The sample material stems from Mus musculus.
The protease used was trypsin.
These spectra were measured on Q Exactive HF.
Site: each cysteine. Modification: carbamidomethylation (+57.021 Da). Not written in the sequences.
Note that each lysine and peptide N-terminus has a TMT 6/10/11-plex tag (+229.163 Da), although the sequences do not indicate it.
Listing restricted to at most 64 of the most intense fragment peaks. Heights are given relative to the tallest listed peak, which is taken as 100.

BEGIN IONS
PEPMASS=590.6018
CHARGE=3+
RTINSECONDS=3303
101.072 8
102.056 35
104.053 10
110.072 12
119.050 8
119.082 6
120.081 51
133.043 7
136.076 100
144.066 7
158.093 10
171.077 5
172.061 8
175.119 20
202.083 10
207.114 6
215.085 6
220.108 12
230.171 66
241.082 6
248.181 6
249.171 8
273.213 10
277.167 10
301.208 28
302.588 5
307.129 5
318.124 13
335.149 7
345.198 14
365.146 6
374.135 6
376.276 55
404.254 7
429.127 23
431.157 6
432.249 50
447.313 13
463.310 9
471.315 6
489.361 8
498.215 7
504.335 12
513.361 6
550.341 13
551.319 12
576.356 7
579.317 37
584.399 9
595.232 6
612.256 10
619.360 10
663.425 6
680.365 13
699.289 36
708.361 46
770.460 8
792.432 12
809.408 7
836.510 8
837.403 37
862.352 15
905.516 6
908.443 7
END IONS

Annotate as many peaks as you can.
102.056: imm(E), 104.053: imm(M), 120.081: imm(F), 133.043: imm(C(cam)), 136.076: imm(Y), 158.093: y1-NH3, 175.119: y1, 202.083: internal-SN, 230.171: whole tag, 273.213: a1, 301.208: b1, 318.124: y2-NH3, 335.149: y2, 365.146: internal-YSN, 404.254: a2, 432.249: b2, 498.215: y3, 551.319: a3, 579.317: b3, 595.232: y4-NH3, 612.256: y4, 680.365: a4, 699.289: y5, 708.361: b4, 809.408: a5, 837.403: b5, 862.352: y6, 908.443: b6

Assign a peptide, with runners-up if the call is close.
AMFEEAYSNYCR
Conf.: 0.99